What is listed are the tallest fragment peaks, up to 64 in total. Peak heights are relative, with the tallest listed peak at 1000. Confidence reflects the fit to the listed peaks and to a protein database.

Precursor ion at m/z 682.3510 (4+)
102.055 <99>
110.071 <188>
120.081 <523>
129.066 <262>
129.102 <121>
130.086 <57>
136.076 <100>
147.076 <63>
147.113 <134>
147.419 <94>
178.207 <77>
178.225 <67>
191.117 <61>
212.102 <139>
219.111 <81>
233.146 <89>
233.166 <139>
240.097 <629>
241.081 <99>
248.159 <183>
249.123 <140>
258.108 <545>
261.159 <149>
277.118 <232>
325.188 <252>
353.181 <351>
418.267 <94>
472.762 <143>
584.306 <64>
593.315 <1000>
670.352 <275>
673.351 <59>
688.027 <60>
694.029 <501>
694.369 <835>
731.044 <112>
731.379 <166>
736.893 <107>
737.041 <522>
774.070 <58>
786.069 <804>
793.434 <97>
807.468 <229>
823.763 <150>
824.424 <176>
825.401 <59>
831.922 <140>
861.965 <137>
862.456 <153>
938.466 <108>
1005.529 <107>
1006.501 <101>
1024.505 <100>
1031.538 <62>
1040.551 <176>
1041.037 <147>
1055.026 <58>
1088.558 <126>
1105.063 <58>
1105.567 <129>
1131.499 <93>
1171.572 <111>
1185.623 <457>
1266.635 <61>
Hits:
1) EQIFEASQAHLSTVPGSHIFEGITK 0.99
Modified residues: none
Elemental formula: C122H188N32O39
Explained intensity: 78%
Backbone bonds with an ion: 17 of 24
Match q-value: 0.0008
Assigned peaks:
147.11	y1
248.16	y2
418.27	y4
694.37	y6
807.47	y7
472.76	y8^2
1031.54	y9
1088.56	y10
1185.62	y11
593.32	y11^2
736.89	y14^2
793.43	y15^2
861.97	y16^2
670.35	y19^3
1040.55	y20^2
694.03	y20^3
1105.06	y21^2
737.04	y21^3
786.07	y22^3
823.76	y23^3
258.11	b2
129.10	y1-H2O
130.09	y1-NH3
584.31	y11-H2O^2
240.10	b2-H2O
241.08	b2-NH3
353.18	b3-H2O
102.06	a1
233.17	int. IF-CO
249.12	int. FE-CO
261.16	int. IF
277.12	int. FE
110.07	imm. H
120.08	imm. F
862.46	y16^2 M+1
1041.04	y20^2 M+1
1105.57	y21^2 M+1

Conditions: The sample: run type: standard; material: synthetic tryptic peptide pool. Instrument = Orbitrap Fusion ETD; fragmentation = HCD. Material: synthetic peptides.